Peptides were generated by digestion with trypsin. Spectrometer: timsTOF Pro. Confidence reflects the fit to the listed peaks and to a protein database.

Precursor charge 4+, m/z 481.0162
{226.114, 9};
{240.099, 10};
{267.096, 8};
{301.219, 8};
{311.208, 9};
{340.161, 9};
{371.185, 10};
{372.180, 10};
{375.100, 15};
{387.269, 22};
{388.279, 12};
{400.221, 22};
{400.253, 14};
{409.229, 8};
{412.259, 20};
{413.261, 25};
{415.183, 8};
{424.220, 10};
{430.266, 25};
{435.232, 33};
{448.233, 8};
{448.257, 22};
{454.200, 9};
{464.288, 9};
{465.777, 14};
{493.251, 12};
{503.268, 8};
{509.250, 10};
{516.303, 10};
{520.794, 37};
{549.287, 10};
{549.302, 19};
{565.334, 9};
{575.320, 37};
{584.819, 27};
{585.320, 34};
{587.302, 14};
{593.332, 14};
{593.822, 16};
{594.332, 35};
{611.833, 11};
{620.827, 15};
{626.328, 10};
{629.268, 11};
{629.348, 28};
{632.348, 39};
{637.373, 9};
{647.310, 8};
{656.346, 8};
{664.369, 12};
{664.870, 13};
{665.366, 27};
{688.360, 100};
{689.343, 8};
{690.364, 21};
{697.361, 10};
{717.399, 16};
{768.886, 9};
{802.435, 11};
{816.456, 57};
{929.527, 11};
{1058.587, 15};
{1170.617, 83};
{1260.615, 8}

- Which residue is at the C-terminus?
  Residue: arginine (R).

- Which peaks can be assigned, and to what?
  * 301.219 = a3
* 311.208 = b3-H2O
* 387.269 = y3
* 400.221 = y7-NH3 2+
* 412.259 = b4-H2O
* 415.183 = int. GDEL
* 430.266 = b4
* 520.794 = y9-H2O 2+
* 565.334 = a5
* 575.320 = b5-H2O
* 584.819 = y10-H2O 2+
* 585.320 = y10-NH3 2+
* 593.332 = b5
* 593.822 = y10 2+
* 620.827 = y11-NH3 2+
* 629.348 = y11 2+
* 656.346 = y12-NH3 2+
* 664.369 = b6
* 664.870 = y12 2+
* 688.360 = y6
* 717.399 = b7-H2O
* 816.456 = y7
* 929.527 = y8
* 1058.587 = y9

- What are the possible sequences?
  KSLTYAAQELKGDELVR
Conf.: firm, 99%

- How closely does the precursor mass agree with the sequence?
  The error is +2.1 ppm relative to the theoretical m/z of 481.0152.

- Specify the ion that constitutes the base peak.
  The ion y6 gives the peak at m/z 688.360; it corresponds to the last 6 residues (GDELVR), charge 1+.

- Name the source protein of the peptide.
  TonB-linked outer membrane protein, SusC/RagA family (SAMN05444388_10228, A0A1M5IBV6), residues 115 to 131.